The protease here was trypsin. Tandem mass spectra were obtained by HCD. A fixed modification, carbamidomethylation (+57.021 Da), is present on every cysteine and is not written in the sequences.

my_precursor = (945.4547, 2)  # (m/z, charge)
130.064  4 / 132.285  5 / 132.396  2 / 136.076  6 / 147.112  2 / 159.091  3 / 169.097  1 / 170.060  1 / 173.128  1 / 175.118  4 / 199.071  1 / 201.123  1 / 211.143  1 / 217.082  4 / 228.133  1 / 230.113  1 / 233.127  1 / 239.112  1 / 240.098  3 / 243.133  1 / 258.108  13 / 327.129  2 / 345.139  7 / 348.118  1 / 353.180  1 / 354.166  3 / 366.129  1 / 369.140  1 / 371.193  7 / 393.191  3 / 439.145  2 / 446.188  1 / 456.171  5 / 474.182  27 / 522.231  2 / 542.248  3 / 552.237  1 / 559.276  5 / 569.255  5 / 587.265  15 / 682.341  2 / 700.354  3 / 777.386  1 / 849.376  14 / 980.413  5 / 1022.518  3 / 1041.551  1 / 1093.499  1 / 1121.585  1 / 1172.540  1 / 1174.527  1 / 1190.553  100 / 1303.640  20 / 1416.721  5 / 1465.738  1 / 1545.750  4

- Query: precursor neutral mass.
  Taking the proton mass 1.00728 off the m/z and then multiplying by 2 gives 1888.895 Da.

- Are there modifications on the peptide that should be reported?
  No modification to report.

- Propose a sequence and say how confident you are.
  * SEQELIPIMPTEEMSR: 0.99

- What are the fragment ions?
  y1 = 175.12; b2-18 = 199.07; int IP = 211.14; b2 = 217.08; int EQ-28 = 230.11; int EQ-18 = 240.10; int EL = 243.13; int EQ = 258.11; b3-18 = 327.13; b3 = 345.14; int QEL-18 = 353.18; int QEL = 371.19; y3 = 393.19; a4 = 446.19; b4-18 = 456.17; b4 = 474.18; y4 = 522.23; b5-18 = 569.26; b5 = 587.27; b6-18 = 682.34; b6 = 700.35; y7 = 849.38; y8 = 980.41; y9 = 1093.50; y10-18 = 1172.54; y10 = 1190.55; y11 = 1303.64; y12 = 1416.72; y13 = 1545.75

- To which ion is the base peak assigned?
  The peak at m/z 1190.553 is the ion y10, which here means the last 10 residues (PIMPTEEMSR), charge 1+.